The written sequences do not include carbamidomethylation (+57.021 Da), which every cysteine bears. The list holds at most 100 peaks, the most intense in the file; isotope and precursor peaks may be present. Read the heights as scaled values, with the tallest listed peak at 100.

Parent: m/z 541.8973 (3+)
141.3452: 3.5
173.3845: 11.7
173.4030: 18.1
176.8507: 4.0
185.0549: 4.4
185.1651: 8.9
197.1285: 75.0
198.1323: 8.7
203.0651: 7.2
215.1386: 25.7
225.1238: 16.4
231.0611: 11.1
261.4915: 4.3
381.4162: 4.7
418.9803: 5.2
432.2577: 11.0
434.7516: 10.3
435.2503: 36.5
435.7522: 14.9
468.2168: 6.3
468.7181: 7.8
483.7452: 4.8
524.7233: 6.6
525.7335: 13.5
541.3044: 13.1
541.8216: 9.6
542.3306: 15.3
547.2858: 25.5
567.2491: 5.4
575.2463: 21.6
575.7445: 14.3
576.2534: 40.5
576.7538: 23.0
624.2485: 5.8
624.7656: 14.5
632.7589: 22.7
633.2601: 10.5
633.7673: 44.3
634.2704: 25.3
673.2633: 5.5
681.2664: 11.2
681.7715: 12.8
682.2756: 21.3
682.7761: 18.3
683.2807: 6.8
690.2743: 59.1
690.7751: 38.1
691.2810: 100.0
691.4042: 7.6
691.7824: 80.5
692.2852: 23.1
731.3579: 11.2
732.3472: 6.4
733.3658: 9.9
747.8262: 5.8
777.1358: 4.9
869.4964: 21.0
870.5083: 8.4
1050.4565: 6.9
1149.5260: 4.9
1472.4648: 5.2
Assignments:
185.0549	internal-DS-H2O
203.0651	internal-DS
215.1386	a2
225.1238	b2-H2O
231.0611	internal-DD
432.2577	y3
468.2168	y7^2
525.7335	y8^2
547.2858	y4
567.2491	y9-H2O^2
576.2534	y9^2
576.7538	y9^2+i
624.7656	y10-H2O^2
633.7673	y10^2
634.2704	y10^2+i
682.2756	y11-H2O^2
682.7761	y11-H2O^2+i
683.2807	y11-H2O^2+2i
691.2810	y11^2
691.7824	y11^2+i
692.2852	y11^2+2i
733.3658	y5
747.8262	y12^2
1050.4565	y8
Assignment: EIDDTDSDWDREK
Probability: 0.99
Modified residues: none; Chemical formula: C66H98N18O30; Calculated mass: 1622.6696 Da; Precursor mass error: +0.3 ppm; Bonds covered: 9 of 12; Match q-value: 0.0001; Organism: Ferrimicrobium acidiphilum; Order not shown by the fragments: S7-D8, R11-K13

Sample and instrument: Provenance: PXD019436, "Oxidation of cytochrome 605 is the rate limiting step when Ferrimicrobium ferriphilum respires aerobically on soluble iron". Sample organism: Ferrimicrobium acidiphilum DSM 19497. Experimental condition: run type: fraction series; strain: DSM 19497; material: cells; fraction: basic reverse phase fraction 08. Digestion enzyme: trypsin. Instrument: Orbitrap Fusion (fragmentation by HCD).